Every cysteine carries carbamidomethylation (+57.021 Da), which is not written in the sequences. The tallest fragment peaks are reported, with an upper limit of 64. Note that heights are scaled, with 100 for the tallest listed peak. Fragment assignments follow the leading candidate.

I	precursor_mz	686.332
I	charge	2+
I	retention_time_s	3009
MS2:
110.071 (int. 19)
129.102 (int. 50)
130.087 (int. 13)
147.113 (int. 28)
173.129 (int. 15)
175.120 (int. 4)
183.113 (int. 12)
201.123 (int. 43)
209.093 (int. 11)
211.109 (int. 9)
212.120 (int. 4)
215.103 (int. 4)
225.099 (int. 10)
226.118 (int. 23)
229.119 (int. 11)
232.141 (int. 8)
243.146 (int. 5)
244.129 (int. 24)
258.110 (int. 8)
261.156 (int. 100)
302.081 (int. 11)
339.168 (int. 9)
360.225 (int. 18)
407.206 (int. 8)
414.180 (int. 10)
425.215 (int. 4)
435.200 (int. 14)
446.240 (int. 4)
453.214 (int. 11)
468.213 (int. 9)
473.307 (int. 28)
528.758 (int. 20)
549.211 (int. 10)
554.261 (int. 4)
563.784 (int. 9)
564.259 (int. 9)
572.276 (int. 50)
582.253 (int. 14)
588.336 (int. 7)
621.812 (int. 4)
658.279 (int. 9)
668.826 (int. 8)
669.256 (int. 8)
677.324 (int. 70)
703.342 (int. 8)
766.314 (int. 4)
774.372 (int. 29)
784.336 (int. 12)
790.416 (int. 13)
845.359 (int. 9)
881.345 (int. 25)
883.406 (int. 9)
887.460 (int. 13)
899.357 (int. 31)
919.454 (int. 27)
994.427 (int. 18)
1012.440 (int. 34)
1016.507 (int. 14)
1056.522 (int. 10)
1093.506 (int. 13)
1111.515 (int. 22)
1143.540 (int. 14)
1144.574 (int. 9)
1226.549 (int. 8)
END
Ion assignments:
mz,ion
147.113,y1
261.156,y2
360.225,y3
473.307,y4
588.336,y5
790.416,y6
919.454,y7
1056.522,y8
528.758,y8²⁺
1143.540,y9
572.276,y9²⁺
621.812,y10²⁺
229.119,b2
453.214,b4
582.253,b5
784.336,b6
899.357,b7
1012.440,b8
1111.515,b9
129.102,y1-H2O
130.087,y1-NH3
243.146,y2-H2O
244.129,y2-NH3
211.109,b2-H2O
435.200,b4-H2O
766.314,b6-H2O
881.345,b7-H2O
994.427,b8-H2O
1093.506,b9-H2O
201.123,a2
425.215,a4
554.261,a5
677.324,p-H2O²⁺
225.099,SH internal
110.071,H immonium
Putative peptide: EVSHEW[Oxidation]DLVNK
Probability: 0.90
Formula: C60H90N16O21
Theoretical neutral mass: 1370.6466 Da
Bonds covered: 10 of 10
Neutral mass: 1370.649 Da
Order taken from the database: none

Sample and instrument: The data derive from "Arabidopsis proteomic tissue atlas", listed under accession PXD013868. Organism of origin: Arabidopsis thaliana. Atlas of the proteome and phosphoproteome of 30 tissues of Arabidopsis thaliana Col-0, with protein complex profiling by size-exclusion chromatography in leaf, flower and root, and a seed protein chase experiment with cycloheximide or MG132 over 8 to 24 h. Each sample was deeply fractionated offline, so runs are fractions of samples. Recorded for this sample: strain: Columbia-0; genotype: wild type. Proteins were proteolysed with trypsin. The instrument in this experiment was Q Exactive HF; ions were fragmented by HCD.